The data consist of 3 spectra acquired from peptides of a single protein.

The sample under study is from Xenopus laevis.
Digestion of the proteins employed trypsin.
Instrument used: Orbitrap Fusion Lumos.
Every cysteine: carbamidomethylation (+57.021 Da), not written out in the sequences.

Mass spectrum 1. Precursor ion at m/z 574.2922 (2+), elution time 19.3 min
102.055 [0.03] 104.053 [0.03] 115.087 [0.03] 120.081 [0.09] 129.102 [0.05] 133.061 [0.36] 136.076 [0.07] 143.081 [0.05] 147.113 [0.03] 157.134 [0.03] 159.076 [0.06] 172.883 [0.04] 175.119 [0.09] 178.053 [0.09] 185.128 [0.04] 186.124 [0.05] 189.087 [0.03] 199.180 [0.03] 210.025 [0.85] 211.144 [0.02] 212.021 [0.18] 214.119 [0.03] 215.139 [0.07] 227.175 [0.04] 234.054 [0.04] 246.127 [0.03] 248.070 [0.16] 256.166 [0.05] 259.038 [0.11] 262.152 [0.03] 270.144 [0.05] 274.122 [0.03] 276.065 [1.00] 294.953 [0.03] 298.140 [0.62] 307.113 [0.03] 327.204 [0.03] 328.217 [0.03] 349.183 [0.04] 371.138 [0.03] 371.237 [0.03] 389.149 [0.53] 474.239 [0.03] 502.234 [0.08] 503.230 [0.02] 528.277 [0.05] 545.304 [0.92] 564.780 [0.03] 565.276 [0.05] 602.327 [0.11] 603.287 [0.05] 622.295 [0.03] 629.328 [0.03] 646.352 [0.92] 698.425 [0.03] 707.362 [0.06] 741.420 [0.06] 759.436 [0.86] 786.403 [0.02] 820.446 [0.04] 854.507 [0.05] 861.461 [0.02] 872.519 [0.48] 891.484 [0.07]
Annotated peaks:
y1+ 175.119
int(LL-CO) 199.180
int(LT) 215.139
int(LL) 227.175
int(CL-CO) 246.127
a2+ 248.070
y2+ 262.152
int(CL) 274.122
b2+ 276.065
y3+ 349.183
b3-H2O+ 371.138
b3+ 389.149
a4+ 474.239
b4+ 502.234
y5-NH3+ 528.277
y5+ 545.304
b5+ 603.287
y6-NH3+ 629.328
y6+ 646.352
y7-H2O+ 741.420
y7+ 759.436
y8-H2O+ 854.507
y8+ 872.519
Best match: DCLLTPVSSR
Certainty: confident, 99%
Competing matches: none

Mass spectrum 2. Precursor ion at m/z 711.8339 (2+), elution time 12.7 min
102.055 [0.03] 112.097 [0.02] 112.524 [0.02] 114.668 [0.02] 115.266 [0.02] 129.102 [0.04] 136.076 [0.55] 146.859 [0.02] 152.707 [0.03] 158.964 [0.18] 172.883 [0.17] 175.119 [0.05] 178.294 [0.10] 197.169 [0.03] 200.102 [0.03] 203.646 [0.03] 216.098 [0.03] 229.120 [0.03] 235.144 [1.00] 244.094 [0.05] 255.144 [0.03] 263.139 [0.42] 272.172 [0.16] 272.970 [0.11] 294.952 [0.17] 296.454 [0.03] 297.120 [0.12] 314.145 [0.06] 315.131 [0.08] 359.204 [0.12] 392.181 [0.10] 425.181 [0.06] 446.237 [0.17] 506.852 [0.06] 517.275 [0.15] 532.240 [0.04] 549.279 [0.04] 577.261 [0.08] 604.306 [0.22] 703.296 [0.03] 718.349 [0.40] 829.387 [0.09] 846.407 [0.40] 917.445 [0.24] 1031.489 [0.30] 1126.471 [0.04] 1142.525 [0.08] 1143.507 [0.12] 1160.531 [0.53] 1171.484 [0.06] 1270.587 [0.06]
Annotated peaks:
immonium E 102.055
immonium Y 136.076
y1+ 175.119
int(AQ) 200.102
int(EN-CO) 216.098
int(VE) 229.120
a2+ 235.144
int(EN) 244.094
y2-NH3+ 255.144
b2+ 263.139
y2+ 272.172
int(ENA-H2O) 297.120
int(NAQ) 314.145
int(ENA) 315.131
y3+ 359.204
b3+ 392.181
y4+ 446.237
y5+ 517.275
b5+ 577.261
y6+ 604.306
y7+ 718.349
y8-NH3+ 829.387
y8+ 846.407
y9+ 917.445
y10+ 1031.489
y11-H2O+ 1142.525
y11-NH3+ 1143.507
y11+ 1160.531
Best match: YVENAQNSASSPR
Certainty: confident, 99%
Competing matches: none

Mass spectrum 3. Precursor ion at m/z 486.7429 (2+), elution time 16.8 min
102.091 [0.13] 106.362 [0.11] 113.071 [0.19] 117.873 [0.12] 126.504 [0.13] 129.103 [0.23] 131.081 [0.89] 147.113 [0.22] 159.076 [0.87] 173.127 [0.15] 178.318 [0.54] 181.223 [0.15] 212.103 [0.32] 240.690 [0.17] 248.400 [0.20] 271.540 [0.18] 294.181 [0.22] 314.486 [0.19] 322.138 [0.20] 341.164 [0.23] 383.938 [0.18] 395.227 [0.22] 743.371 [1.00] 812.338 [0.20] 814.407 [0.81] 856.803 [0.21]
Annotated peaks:
y1-H2O+ 129.103
a2+ 131.081
y1+ 147.113
b2+ 159.076
b3-H2O+ 212.103
y2+ 294.181
y3+ 395.227
y6+ 743.371
y7+ 814.407
Best match: ASASNFTFK
Certainty: confident, 99%
Competing matches: none

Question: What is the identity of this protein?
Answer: Nuclear pore complex protein Nup153 (ranbp2.L, A0A8J1MB46).